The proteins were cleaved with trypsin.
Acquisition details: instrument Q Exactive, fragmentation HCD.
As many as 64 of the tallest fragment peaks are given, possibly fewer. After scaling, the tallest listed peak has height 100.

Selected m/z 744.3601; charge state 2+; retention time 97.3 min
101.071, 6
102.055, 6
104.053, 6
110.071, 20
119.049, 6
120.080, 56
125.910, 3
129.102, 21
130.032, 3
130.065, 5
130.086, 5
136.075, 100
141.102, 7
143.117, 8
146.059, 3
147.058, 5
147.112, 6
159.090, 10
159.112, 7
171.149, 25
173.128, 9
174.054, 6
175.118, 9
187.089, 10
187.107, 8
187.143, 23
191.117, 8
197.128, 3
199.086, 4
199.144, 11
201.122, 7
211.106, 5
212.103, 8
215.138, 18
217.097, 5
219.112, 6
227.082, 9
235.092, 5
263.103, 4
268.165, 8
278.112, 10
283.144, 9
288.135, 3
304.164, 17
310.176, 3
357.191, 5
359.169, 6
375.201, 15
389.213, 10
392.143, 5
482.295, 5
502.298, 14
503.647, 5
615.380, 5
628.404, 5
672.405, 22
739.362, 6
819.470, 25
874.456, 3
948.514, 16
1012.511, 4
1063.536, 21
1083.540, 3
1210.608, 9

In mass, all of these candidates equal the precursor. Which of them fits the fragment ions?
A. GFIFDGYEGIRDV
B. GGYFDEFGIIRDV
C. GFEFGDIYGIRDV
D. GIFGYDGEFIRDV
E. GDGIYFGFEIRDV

GGYFDEFGIIRDV, labeled B. Matching b and y ions: 2 for A, 9 for B, 2 for C, 3 for D and 2 for E.

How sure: secure, 99%
Labelled peaks:
102.055: imm. E
120.080: imm. F
136.075: imm. Y
263.103: int FD
278.112: b3
389.213: y3
392.143: int FDE
502.298: y4
615.380: y5
672.405: y6
819.470: y7
948.514: y8
1063.536: y9
1210.608: y10